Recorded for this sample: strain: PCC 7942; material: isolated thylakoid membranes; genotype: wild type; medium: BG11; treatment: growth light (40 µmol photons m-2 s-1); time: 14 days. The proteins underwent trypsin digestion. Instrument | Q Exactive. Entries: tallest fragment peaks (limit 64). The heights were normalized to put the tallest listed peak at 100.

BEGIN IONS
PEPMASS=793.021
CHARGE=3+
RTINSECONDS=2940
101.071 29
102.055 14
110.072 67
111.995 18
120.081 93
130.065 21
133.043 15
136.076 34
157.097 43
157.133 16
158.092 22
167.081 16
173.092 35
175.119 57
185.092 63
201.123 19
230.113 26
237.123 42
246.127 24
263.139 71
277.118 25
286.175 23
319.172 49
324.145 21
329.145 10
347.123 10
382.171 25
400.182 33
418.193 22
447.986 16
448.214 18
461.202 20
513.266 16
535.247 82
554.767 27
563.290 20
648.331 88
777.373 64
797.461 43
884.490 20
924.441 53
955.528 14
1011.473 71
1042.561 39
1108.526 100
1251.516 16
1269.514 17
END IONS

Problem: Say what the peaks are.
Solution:
ion	m/z
y1	175.119
y3	319.172
y4	448.214
y5	535.247
y6	648.331
y7	777.373
y8	924.441
y9	1011.473
y10	1108.526
y10^2	554.767
b3	230.113
b6	563.290
y1-17	158.092
b12-18	1251.516
a2	101.071
int(SP-28)	157.097
int(SP-18)	167.081
int(AT)	173.092
int(SP)	185.092
int(LS)	201.123
int(FE)	277.118
int(HW)	324.145
int(GSPS)	329.145
int(PSFE)	461.202
imm. E	102.055
imm. H	110.072
imm. F	120.081
imm. C(cam)	133.043

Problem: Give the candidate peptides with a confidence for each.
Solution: GATPVHWTC(+57.02)DGSPSFELSEGSR
Estimated probability: 99%

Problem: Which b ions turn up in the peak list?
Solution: b3 and b6.

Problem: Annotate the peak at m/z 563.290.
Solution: The peak at m/z 563.290 belongs to b6, i.e. the first 6 residues (GATPVH), charge 1+.

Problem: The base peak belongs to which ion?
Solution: What appears at m/z 1108.526 is y10, namely the last 10 residues (PSFELSEGSR), charge 1+.